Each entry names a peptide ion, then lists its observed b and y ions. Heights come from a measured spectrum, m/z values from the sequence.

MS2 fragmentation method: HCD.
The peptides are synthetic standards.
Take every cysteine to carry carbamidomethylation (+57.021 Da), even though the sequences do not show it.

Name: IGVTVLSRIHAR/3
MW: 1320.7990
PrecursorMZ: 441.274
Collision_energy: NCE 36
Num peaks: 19
171.113 11 b2
175.119 28 y1
246.156 5 y2
270.181 1 b3
326.704 1 y5++
370.220 3 y6++
371.229 4 b4
383.215 6 y3
426.762 10 y7++
476.296 16 y8++
496.299 9 y4
526.820 43 y9++
576.354 20 y10++
604.865 100 y11++
670.413 1 b7
739.432 2 y6
826.515 2 b8
852.516 2 y7
1052.632 5 y9

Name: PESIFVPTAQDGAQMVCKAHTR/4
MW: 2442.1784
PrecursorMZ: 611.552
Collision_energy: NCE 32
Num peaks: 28
175.119 11 y1
227.103 17 b2
276.167 4 y2
314.135 13 b3
386.698 2 y6++
413.226 10 y3
420.210 2 y11+++
427.219 10 b4
436.232 3 y7++
484.263 6 y4
501.752 4 y8++
565.781 4 y9++
574.287 26 b5
590.951 24 y16+++
601.300 4 y10++
612.358 100 y5
629.811 15 y11++
673.356 20 b6
687.324 21 y12++
751.354 16 y13++
770.408 6 b7
772.388 12 y6
786.872 16 y14++
837.396 14 y15++
871.456 8 b8
871.457 8 y7
885.922 13 y16++
1002.497 5 y8

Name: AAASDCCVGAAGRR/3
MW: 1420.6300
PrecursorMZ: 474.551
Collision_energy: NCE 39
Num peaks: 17
143.081 57 b2
175.119 27 y1
214.119 7 b3
230.143 2 y4++
294.172 7 y6++
343.706 6 y7++
423.722 16 y8++
459.279 2 y4
503.737 100 y9++
530.316 3 y5
561.251 27 y10++
587.337 13 y6
604.767 76 y11++
640.285 69 y12++
675.804 17 y13++
686.406 4 y7
846.436 4 y8

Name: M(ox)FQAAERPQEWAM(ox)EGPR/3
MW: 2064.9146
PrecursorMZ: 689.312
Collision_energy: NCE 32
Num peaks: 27
165.100 1 y3++
175.119 4 y1
272.172 2 y2
295.111 26 b2
303.139 1 y5++
329.193 27 y3
423.170 32 b3
425.697 1 b7++
458.236 5 y4
494.207 4 b4
565.244 1 b5
602.774 1 b10++
605.271 5 y5
608.774 4 y10++
676.308 10 y6
686.825 12 y11++
731.333 1 b12++
751.346 18 y12++
786.865 54 y13++
822.383 100 y14++
850.388 1 b7
862.388 7 y7
886.413 69 y15++
959.947 16 y16++
991.430 3 y8
1204.542 1 b10
1216.542 5 y10

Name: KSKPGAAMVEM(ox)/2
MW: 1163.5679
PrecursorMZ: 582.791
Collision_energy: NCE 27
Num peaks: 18
166.053 91 y1
216.134 16 b2
295.096 49 y2
344.229 31 b3
386.213 6 b8++
394.164 17 y3
435.747 8 b9++
500.268 38 b10++
525.205 9 y4
569.341 9 b6
596.242 6 y5
640.378 14 b7
771.418 40 b8
821.353 49 y8
870.487 100 b9
949.448 10 y9
999.529 93 b10
1036.480 24 y10

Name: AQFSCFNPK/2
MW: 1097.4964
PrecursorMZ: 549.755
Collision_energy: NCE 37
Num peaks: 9
147.113 18 y1
200.103 96 b2
244.166 100 y2
347.171 4 b3
358.208 38 y3
505.277 21 y4
665.308 25 y5
752.340 54 y6
899.408 66 y7

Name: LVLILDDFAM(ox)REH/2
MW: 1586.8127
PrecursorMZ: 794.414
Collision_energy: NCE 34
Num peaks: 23
156.077 13 y1
213.160 100 b2
285.119 2 y2
326.244 63 b3
403.684 1 y6++
439.328 8 b4
441.220 6 y3
461.198 2 y7++
518.711 2 y8++
552.412 1 b5
575.253 7 y9++
588.256 3 y4
631.795 5 y10++
659.293 5 y5
688.337 5 y11++
737.872 1 y12++
806.361 9 y6
921.388 8 y7
1036.415 13 y8
1149.499 17 y9
1262.583 6 y10
1375.667 3 y11
1432.750 1 b12

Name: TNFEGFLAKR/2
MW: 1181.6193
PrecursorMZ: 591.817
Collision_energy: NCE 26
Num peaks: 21
175.119 14 y1
216.098 79 b2
303.214 8 y2
346.216 2 y6++
363.166 29 b3
374.251 16 y3
410.737 3 y7++
484.272 70 y8++
487.335 18 y4
492.209 15 b4
541.293 35 y9++
549.230 3 b5
634.404 13 y5
691.425 100 y6
696.299 3 b6
809.383 2 b7
820.468 77 y7
880.420 2 b8
967.536 97 y8
1008.515 2 b9
1081.579 2 y9

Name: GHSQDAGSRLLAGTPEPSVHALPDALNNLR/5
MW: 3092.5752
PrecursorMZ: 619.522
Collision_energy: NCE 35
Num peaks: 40
175.119 32 y1
195.088 87 b2
282.120 19 b3
288.203 12 y2
402.246 20 y3
410.178 3 b4
448.702 8 b9++
456.749 7 y8++
505.244 18 b10++
516.289 100 y4
525.205 11 b5
561.786 18 b11++
596.242 4 b6
597.305 13 b12++
625.815 20 b13++
629.373 21 y5
666.664 5 b20+++
676.339 18 b14++
690.344 5 b21+++
700.410 32 y6
710.389 3 y13++
758.915 13 y14++
789.387 7 b16++
815.437 14 y7
833.454 2 y24+++
837.913 2 b17++
871.963 3 y16++
881.429 3 b18++
895.475 12 y26+++
912.490 64 y8
930.964 3 b19++
986.516 2 y19++
1009.481 4 b10
1025.574 16 y9
1091.554 2 b22++
1096.611 21 y10
1122.565 3 b11
1233.670 7 y11
1250.624 3 b13
1351.671 3 b14

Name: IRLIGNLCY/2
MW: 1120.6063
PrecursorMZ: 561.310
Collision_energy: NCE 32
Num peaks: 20
182.081 54 y1
248.684 1 b4++
270.192 8 b2
277.195 1 b5++
334.216 12 b6++
342.112 79 y2
383.277 7 b3
390.758 16 b7++
455.196 3 y3
470.773 1 b8++
496.361 26 b4
553.382 9 b5
569.239 1 y4
626.260 1 y5
667.425 100 b6
739.344 1 y6
780.509 91 b7
852.428 1 y7
940.540 28 b8
1008.530 1 y8

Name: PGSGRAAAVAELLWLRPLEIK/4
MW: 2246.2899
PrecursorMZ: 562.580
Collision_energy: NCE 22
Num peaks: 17
147.113 14 y1
155.081 10 b2
260.197 67 y2
384.212 21 b9++
419.730 17 b10++
484.251 19 b11++
540.793 45 b12++
550.314 14 b16+++
597.336 48 b13++
663.374 43 b19+++
668.347 19 b8
690.375 13 b14++
698.413 43 y19+++
705.429 23 y11++
717.420 100 y20+++
740.948 34 y12++
824.968 26 b16++

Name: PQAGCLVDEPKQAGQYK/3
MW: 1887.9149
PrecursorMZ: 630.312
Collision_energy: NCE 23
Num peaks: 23
147.113 4 y1
226.119 35 b2
297.156 9 b3
310.176 5 y2
460.253 21 y8++
514.208 3 b5
524.775 9 y9++
582.288 3 y10++
598.292 8 b11++
627.292 5 b6
631.822 6 y11++
688.364 4 y12++
694.352 3 y6
726.351 3 b14++
726.360 3 b7
768.380 3 y13++
790.380 4 b15++
796.891 26 y14++
832.409 100 y15++
841.387 11 b8
896.438 20 y16++
919.500 5 y8
970.430 8 b9